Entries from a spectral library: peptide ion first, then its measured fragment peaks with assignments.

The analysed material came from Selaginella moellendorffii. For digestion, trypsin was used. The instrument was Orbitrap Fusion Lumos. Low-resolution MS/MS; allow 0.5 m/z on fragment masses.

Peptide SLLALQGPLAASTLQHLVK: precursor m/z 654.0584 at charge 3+
314.27,10 b3|367.36,8 b4-H2O|385.37,9 b4|470.41,4|474.21,3
480.42,6 b5-H2O|496.41,4 y4|498.44,15 b5|499.46,4 b5 13C|519.46,5
527.15,3|565.17,4|566.10,4|569.59,4|587.58,56 y17^3
588.25,24|595.16,3|597.64,3|624.70,3|626.57,17 b6
627.54,7 b6 13C|629.80,4|634.23,3|636.43,13|637.29,5
638.68,5|639.77,13 y12^2|640.64,5|642.04,12|642.72,6
643.80,5|645.09,28|646.06,11|647.93,10|668.34,83 y13^2
669.27,9|723.67,21|724.76,6|732.31,84 y14^2|733.16,21
773.34,4|788.89,87 y15^2|789.67,23|790.43,7|814.74,3
816.67,5|821.74,4|824.43,100 y16^2|825.26,26|860.58,4
861.77,5|872.59,4|880.97,100 y17^2|881.80,37|893.86,13 b9
894.75,11|899.74,6|1006.68,3|1007.74,12|1008.74,10
1009.70,5|1014.77,4|1120.96,4|1121.87,5
Posterior probability: 0.99

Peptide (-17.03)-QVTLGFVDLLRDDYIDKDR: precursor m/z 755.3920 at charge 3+
397.24,6|482.45,8 b5|503.55,3|598.76,5|614.41,6
619.65,24|620.54,6|624.76,3|629.65,5|651.88,9 y16^3
652.63,4|653.76,3|654.75,4|663.52,3|664.26,5
665.85,12|668.22,3|679.13,4|685.67,12 y17^3|711.66,7
712.39,4|716.14,4|724.00,4|728.39,9 b7 or b13^2|729.23,4
733.02,5|735.09,5|736.78,6|737.73,14|739.01,5
739.92,6|742.82,11|743.74,4|745.61,12|746.46,8
747.64,5|769.54,4|770.16,3|796.86,3|809.67,6
818.70,31 y13^2|819.52,3|821.71,3|857.79,3|878.91,4
883.02,4|892.27,30 y14^2|900.35,3|911.86,6|913.71,6
914.84,4|918.40,3|920.82,100 y15^2|921.75,21|977.45,7
978.19,5|1005.63,11|1006.74,5|1020.91,10|1045.94,10 b18^2
1138.84,4|1139.83,11|1140.92,3|1456.15,4
Posterior probability: 0.99

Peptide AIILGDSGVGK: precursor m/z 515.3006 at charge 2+
157.12,3|185.15,9 b2|204.21,4 y2|253.25,4|297.63,3
298.27,26 b3|299.38,4|303.34,3 y3|341.22,3|360.33,3 y4
383.50,8 a4|410.64,4|411.35,40 b4|412.40,7 b4 13C|423.48,52 y9^2
447.38,3 y5|454.35,3|455.43,4|468.43,7 b5|469.48,2 b5 13C
492.21,3|496.48,9|497.42,13|498.38,8|499.31,2
500.20,3|503.44,12|504.24,3|505.68,12|506.36,17 prec-H2O^2
507.04,21|509.14,6|534.41,2|562.48,7 y6|566.22,4
574.50,5|575.46,4|576.49,4|583.43,2 b6|603.54,2
617.86,2|619.44,100 y7|620.44,27 y7 13C|621.37,3|641.42,4
670.50,3 b7|672.74,3|680.38,2|687.61,6|688.55,8
689.71,3|726.72,2|727.71,4 b8|732.53,62 y8|733.58,20 y8 13C
787.80,3|816.64,7|817.70,5|826.64,16 b9|827.66,5
845.65,51 y9|846.67,20 y9 13C|858.70,3|883.73,2 b10
Posterior probability: 0.99